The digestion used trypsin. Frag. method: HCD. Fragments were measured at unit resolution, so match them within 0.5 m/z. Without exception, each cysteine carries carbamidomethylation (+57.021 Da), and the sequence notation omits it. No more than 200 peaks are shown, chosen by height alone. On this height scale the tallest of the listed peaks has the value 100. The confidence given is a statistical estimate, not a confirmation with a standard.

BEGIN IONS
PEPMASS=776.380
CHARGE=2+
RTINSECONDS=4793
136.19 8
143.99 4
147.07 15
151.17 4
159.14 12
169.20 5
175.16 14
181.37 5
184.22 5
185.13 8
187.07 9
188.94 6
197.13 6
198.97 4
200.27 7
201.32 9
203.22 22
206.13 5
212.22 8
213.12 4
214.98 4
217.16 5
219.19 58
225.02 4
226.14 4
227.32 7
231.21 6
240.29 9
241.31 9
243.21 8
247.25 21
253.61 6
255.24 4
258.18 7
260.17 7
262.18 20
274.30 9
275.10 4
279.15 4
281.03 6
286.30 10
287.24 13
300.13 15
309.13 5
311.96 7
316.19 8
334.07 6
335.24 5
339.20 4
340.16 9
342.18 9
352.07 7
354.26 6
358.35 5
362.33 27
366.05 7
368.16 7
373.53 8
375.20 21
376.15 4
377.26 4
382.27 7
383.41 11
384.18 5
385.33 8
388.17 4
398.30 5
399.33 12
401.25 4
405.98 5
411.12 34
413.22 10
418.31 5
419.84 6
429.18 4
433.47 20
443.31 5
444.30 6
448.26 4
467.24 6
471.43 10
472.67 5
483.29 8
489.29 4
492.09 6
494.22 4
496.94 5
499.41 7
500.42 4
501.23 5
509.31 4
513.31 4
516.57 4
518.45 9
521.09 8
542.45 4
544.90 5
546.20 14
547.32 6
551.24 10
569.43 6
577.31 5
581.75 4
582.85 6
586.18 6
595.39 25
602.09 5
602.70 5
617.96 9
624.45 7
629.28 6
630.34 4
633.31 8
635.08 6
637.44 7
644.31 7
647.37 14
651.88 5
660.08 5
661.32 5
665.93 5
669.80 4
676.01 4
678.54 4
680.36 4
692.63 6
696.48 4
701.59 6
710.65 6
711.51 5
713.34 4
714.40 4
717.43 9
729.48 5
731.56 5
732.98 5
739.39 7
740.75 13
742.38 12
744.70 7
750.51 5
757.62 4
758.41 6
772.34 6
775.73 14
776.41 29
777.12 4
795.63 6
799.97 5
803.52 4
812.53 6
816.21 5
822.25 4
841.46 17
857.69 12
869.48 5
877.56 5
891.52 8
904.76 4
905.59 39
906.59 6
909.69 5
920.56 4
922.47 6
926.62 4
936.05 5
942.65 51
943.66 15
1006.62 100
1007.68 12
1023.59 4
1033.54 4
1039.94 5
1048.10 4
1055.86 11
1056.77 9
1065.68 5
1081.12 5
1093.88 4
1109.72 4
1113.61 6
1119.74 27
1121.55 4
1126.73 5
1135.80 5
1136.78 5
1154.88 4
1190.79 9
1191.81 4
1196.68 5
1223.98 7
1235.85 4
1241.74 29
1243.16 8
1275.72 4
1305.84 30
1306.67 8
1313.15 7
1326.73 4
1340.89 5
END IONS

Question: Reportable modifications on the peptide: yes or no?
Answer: Modified: yes (oxidation on M8).

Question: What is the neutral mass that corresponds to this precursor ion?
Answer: By the relation M = (m/z − 1.00728) × 2, M is 1550.745 Da.

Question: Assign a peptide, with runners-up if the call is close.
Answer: {"FVDALTYM[+15.9949]GYTVR": "very high, 99%"}

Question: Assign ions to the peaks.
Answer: 175.16 (y1); 274.30 (y2); 375.20 (y3); 595.39 (y5); 742.38 (y6); 905.59 (y7); 1006.62 (y8); 1119.74 (y9); 1190.79 (y10); 1305.84 (y11); 247.25 (b2); 362.33 (b3); 433.47 (b4); 546.20 (b5); 647.37 (b6); 219.19 (a2); 518.45 (a5); 136.19 (imm. Y); 376.15 (y3+i); 547.32 (b5+i); 906.59 (y7+i); 1007.68 (y8+i); 1191.81 (y10+i); 1306.67 (y11+i)

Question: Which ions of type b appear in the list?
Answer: b2, b3, b4, b5 and b6.